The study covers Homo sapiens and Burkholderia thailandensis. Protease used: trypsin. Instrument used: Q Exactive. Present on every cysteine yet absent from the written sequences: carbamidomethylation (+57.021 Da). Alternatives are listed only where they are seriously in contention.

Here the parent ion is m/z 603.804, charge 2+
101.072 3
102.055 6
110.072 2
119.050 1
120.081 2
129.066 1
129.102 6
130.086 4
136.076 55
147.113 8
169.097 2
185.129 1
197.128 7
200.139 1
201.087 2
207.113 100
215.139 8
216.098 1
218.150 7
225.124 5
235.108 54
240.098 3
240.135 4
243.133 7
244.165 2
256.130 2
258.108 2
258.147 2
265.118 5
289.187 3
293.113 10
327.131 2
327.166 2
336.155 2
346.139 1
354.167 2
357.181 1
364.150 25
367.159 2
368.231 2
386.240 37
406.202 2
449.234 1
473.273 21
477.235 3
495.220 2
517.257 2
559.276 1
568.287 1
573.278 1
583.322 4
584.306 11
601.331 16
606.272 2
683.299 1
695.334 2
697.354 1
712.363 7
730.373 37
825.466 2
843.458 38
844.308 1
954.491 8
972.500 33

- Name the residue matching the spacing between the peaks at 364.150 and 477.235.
  A residue mass of 113.084, that of leucine or isoleucine (L/I), matches the observed gap of 113.085.

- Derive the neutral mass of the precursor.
  1205.593 Da, from (m/z − 1.00728) × 2.

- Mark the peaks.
  147.11: y1 +K, 218.15: y2 +A, 289.19: y3 +A, 386.24: y4 +P, 473.27: y5 +S, 601.33: y6 +Q, 730.37: y7 +E, 843.46: y8 +L, 972.50: y9 +E, 568.29: y10++ +Y, 235.11: b2 +AY, 364.15: b3 +E, 477.24: b4 +L, 606.27: b5 +E, 129.10: y1-H2O, 130.09: y1-NH3, 200.14: y2-H2O, 368.23: y4-H2O, 583.32: y6-H2O, 584.31: y6-NH3, 712.36: y7-H2O, 357.18: y7-NH3++, 954.49: y9-H2O, 559.28: y10-H2O++, 346.14: b3-H2O, 207.11: a2, 336.16: a3, 169.10: internal PA, 215.14: internal EL-CO, 216.10: internal QS, 225.12: internal EL-H2O, 240.10: internal EQ-H2O, 240.14: internal PAA, 243.13: internal EL, 256.13: internal SPA, 258.11: internal EQ, 265.12: internal YE-CO, 293.11: internal YE, 327.17: internal SPAA, 101.07: immonium Q, 102.06: immonium E, 136.08: immonium Y

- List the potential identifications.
  AYELEQSPAAK
Assignment confidence: almost certain

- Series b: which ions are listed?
  b2, b3, b4 and b5.

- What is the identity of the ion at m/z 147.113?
  m/z 147.113 corresponds to y1, i.e. the last residue (K), charge 1+.

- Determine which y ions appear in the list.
  y1, y2, y3, y4, y5, y6, y7, y8, y9 and y10.